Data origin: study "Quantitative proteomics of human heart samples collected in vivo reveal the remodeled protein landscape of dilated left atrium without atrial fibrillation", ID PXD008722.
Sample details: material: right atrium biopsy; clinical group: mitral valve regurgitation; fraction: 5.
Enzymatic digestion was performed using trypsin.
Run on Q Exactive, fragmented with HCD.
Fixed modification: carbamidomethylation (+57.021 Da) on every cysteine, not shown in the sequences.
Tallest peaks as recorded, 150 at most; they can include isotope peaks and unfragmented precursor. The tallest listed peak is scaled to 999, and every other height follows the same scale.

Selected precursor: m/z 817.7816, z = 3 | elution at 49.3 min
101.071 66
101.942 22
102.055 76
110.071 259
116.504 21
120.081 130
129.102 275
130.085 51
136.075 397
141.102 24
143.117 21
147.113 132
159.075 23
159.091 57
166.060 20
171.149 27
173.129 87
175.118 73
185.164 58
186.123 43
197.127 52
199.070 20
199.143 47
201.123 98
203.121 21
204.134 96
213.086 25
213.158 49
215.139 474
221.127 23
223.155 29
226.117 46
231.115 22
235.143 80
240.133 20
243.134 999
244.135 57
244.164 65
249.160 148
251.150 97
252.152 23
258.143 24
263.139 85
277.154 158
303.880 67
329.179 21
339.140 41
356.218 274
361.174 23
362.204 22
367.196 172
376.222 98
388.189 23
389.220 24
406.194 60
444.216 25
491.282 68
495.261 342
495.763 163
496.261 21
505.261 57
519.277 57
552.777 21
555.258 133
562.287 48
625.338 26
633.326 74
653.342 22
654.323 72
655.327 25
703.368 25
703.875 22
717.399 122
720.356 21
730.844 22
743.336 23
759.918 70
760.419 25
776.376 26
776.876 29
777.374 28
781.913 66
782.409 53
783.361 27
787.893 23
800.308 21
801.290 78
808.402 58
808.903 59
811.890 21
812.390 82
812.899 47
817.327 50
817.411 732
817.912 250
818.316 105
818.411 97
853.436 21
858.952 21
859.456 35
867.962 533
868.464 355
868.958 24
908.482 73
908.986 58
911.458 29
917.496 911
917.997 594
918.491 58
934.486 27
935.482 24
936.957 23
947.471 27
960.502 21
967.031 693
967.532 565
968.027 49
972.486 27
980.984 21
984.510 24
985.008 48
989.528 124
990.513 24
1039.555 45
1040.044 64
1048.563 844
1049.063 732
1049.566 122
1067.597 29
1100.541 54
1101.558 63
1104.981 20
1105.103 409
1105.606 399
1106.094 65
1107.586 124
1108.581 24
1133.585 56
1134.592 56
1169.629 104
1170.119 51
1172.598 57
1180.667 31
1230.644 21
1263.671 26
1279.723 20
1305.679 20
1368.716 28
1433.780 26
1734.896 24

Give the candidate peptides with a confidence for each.
LEIYVVTAEGLRPVKEVGMYGK
Reliability: very high

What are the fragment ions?
imm E	102.055
y1-H2O	129.102
y1-NH3	130.085
imm Y	136.075
y1	147.113
VV-CO internal	171.149
VT-CO internal	173.129
y2-H2O	186.123
PV internal	197.127
VV internal	199.143
VT internal	201.123
y2	204.134
a2	215.139
YV-CO internal	235.143
KE-H2O internal	240.133
b2	243.134
b2 M+1	244.135
IY-CO internal	249.160
KE internal	258.143
YV internal	263.139
IY internal	277.154
b3	356.218
YVV internal	362.204
y3	367.196
IYV internal	376.222
EIY-H2O internal	388.189
EIY internal	406.194
a4	491.282
EIYV internal	505.261
b4	519.277
y5	555.258
y6	654.323
y6 M+1	655.327
y13++	717.399
y14++	781.913
y14++ M+1	782.409
y16-H2O++	858.952
y16-NH3++	859.456
y16++	867.962
y16++ M+1	868.464
y16++ M+2	868.958
y8	911.458
y17++	917.496
y17++ M+1	917.997
y17++ M+2	918.491
y18++	967.031
y18++ M+1	967.532
y18++ M+2	968.027
y19-H2O++	1039.555
y19-NH3++	1040.044
y19++	1048.563
y19++ M+1	1049.063
y19++ M+2	1049.566
y20++	1105.103
y20++ M+1	1105.606
y10	1107.586
y10 M+1	1108.581
y21++	1169.629
y13	1433.780

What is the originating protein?
DNA damage-binding protein 1 (DDB1, Q16531), residues 39 to 60.

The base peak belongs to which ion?
m/z 243.134 represents b2, namely the first 2 residues (LE), charge 1+.